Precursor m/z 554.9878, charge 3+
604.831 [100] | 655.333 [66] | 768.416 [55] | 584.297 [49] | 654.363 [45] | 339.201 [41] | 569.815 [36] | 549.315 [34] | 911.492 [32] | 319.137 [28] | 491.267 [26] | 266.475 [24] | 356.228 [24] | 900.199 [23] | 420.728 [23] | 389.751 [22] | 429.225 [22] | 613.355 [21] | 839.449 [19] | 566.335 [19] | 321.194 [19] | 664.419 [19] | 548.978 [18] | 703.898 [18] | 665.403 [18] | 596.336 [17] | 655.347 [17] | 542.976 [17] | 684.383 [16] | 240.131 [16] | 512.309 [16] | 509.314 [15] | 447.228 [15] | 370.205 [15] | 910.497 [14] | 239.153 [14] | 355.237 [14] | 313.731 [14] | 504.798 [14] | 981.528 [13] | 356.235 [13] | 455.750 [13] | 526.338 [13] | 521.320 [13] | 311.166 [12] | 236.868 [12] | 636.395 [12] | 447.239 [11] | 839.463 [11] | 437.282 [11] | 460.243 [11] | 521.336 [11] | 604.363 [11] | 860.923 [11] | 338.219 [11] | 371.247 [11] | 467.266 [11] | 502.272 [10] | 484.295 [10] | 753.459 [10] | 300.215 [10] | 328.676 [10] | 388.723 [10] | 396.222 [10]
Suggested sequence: QKVVAGVAAALAHKYH
Probability correct: 99%
Mods: none; Molecular formula: C76H123N23O19; Theoretical neutral mass: 1661.9366 Da; Explained intensity: 57%; Backbone bonds with an ion: 12 of 15; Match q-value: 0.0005; Taxon: Mus musculus
Peak identities: 604.831: y12^2 | 655.333: y5 | 768.416: y6 | 584.297: y4 | 654.363: y13^2 | 339.201: b3-NH3 | 549.315: parent-NH3^3 | 319.137: y2 | 491.267: y9^2 | 356.228: b3 | 429.225: y3-H2O | 839.449: y7 | 566.335: b6-NH3 | 664.419: b7-H2O | 548.978: parent-H2O^3 | 703.898: y14^2 | 665.403: b7-NH3 | 240.131: b2-NH3 | 509.314: b5-NH3 | 910.497: y8 | 239.153: b2-H2O | 981.528: y9 | 455.750: y8^2 | 526.338: b5 | 447.239: y3 | 437.282: b4-H2O | 338.219: b3-H2O | 753.459: b8

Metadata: The sample was prepared from Mus musculus. Sample conditions: material: plasma; extract: endogenous peptide extract. The peptides were measured without protease digestion. MS used: timsTOF HT.